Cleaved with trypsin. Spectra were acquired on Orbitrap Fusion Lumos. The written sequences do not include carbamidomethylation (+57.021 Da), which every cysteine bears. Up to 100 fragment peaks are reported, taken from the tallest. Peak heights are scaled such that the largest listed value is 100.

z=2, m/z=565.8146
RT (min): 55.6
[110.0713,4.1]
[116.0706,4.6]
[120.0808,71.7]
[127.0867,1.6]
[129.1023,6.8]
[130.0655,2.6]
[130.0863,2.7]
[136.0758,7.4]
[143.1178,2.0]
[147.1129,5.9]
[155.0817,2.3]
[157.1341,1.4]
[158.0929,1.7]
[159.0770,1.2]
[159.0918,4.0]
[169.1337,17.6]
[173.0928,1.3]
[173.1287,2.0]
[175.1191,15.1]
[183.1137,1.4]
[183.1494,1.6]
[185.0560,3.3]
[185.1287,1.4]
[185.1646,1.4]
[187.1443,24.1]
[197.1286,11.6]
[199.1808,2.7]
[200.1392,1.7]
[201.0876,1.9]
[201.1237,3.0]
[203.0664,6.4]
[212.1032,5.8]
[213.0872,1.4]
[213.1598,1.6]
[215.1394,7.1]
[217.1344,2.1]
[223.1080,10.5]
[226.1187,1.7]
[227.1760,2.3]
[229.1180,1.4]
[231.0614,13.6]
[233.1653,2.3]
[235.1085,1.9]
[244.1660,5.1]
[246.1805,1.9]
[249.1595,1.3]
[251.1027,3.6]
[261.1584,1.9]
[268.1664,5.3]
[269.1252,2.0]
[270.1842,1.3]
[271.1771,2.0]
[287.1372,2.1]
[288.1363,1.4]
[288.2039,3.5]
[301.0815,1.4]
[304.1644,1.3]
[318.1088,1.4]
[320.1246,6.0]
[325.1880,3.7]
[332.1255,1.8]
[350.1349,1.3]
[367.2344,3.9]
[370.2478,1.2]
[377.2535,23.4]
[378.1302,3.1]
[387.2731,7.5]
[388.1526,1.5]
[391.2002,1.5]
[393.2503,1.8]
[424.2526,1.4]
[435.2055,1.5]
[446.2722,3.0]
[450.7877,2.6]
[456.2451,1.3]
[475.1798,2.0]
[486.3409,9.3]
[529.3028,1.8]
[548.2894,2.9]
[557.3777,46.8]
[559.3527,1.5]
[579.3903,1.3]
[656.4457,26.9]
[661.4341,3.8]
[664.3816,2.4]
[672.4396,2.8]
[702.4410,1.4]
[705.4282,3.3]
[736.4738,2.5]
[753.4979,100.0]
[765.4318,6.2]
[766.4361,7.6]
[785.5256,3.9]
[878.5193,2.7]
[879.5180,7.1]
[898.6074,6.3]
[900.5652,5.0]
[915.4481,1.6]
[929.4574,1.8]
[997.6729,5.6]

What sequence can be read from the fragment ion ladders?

A precursor at m/z 565.8146 with charge 2+ means a neutral mass of 1129.615 Da.

y ladder (C-terminus first), start = water + proton (19.018):
y1 175.1191: +156.1013 = R
y2 288.2039: +113.0848 = L/I
y3 387.2731: +99.0692 = V
y4 486.3409: +99.0678 = V
y6 656.4457: +170.1048 = tentatively A + V, or G + L/I, order unknown
y7 753.4979: +97.0522 = P
y8 900.5652: +147.0673 = F
Gap between the last y ion and the whole peptide (MH+): 230.06 = tentatively D + D

b ladder, starting at 1.007 for a proton, read from the N-terminus:
b2 231.0614: +230.0541 = tentatively D + D
b3 378.1302: +147.0688 = F
b4 475.1798: +97.0496 = P

So far the sequence reads [gap 230.0541]FP[gap 170.1048]VVLR, with masses in place of the unread parts. L = Leu or Ile.

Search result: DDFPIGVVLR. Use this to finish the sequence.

The gap of 230.0541 is DD, calculated 230.054.
The gap of 170.1048 is IG, calculated 170.106.
The whole peptide comes to 1129.613 Da, against 1129.615 measured.

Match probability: 99%
Marked peaks: 753.4979 = y7, 120.0808 = immonium F, 656.4457 = y6, 377.2535 = y7 2+, 175.1191 = y1, 231.0614 = b2, 486.3409 = y4, 387.2731 = y3, 203.0664 = a2, 268.1664 = internal PIG, 900.5652 = y8, 367.2344 = internal PIGV, 288.2039 = y2, 378.1302 = b3, 450.7877 = y8 2+, 736.4738 = y7-NH3, 475.1798 = b4, 271.1771 = y2-NH3, 158.0929 = y1-NH3, 213.1598 = internal VL, 185.1646 = internal VL-CO, 270.1842 = internal IGV, 350.1349 = a3, 579.3903 = internal PIGVVL, 370.2478 = y3-NH3